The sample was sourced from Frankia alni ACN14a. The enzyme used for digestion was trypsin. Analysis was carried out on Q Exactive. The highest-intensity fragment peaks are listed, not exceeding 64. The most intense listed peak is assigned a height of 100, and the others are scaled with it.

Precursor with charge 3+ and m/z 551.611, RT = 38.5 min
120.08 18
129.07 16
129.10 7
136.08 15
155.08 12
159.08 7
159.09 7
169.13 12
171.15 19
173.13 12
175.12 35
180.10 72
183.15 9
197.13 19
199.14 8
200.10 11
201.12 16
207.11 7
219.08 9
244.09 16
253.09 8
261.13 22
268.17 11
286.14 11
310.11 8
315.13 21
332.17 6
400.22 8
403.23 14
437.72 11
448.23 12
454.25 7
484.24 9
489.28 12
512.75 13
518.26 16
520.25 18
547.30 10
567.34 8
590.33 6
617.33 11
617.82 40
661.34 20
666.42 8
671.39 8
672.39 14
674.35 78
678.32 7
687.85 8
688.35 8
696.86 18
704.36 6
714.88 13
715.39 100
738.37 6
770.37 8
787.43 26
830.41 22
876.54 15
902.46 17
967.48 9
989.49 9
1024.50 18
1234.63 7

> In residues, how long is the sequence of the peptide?
It has 15 residues.

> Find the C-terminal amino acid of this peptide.
R, arginine.

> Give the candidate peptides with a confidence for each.
LM(ox)ASPLGHDPAVWSR
Confidence in the match: high, 99%

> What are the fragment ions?
175.12 (y1), 448.23 (y3), 547.30 (y4), 715.39 (y6), 830.41 (y7), 967.48 (y8), 484.24 (y8²⁺), 1024.50 (y9), 512.75 (y9²⁺), 1234.63 (y11), 617.82 (y11²⁺), 661.34 (y12²⁺), 696.86 (y13²⁺), 770.37 (y14²⁺), 261.13 (b2), 332.17 (b3), 518.26 (b10²⁺), 687.85 (y13-H2O²⁺), 688.35 (y13-NH3²⁺), 738.37 (y14-CH4SO²⁺), 197.13 (b2-CH4SO), 268.17 (b3-CH4SO), 310.11 (int GHD), 520.25 (int PLGHD), 159.09 (W immonium)

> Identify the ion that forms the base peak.
m/z 715.39 is due to y6, that is, the last 6 residues (PAVWSR), charge 1+.

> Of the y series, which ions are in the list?
y1, y3, y4, y6, y7, y8, y9, y11, y12, y13 and y14.

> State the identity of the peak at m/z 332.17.
For m/z 332.17, the assignment is b3: the first 3 residues (LMA), charge 1+.